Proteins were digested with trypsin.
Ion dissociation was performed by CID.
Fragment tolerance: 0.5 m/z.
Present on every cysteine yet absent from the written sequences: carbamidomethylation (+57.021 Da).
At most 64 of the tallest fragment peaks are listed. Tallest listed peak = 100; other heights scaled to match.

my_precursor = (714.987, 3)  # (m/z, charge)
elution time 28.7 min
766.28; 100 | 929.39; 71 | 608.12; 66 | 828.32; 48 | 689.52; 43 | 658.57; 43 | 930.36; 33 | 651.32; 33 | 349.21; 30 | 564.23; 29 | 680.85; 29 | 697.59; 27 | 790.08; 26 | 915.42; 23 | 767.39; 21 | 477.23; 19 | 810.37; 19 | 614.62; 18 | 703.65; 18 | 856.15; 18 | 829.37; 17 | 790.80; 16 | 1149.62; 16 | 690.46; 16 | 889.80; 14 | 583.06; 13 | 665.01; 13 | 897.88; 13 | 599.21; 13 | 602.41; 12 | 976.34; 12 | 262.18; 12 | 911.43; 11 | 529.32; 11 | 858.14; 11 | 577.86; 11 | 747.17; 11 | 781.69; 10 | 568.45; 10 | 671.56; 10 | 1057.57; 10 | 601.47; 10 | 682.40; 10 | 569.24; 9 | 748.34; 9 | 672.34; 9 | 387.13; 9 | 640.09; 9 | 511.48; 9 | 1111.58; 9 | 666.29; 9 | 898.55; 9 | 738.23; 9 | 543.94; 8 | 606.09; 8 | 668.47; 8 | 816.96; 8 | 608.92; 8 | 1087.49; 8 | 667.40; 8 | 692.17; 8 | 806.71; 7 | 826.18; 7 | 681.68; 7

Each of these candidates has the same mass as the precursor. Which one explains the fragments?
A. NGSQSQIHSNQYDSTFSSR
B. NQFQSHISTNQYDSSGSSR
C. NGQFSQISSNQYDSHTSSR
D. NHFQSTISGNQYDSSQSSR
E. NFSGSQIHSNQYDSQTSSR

D, namely NHFQSTISGNQYDSSQSSR.

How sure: very strong
Peak annotations:
y2	262.18
y3	349.21
y4	477.23
y9(2+)	529.32
b10(2+)	543.94
y5	564.23
b11(2+)	608.12
y6	651.32
y12(2+)	658.57
b12(2+)	689.52
y7	766.28
y7 isotope	767.39
b14(2+)	790.80
b7-H2O	810.37
b7	828.32
b7 isotope	829.37
b16(2+)	897.88
b8	915.42
y8	929.39
y8 isotope	930.36
y9	1057.57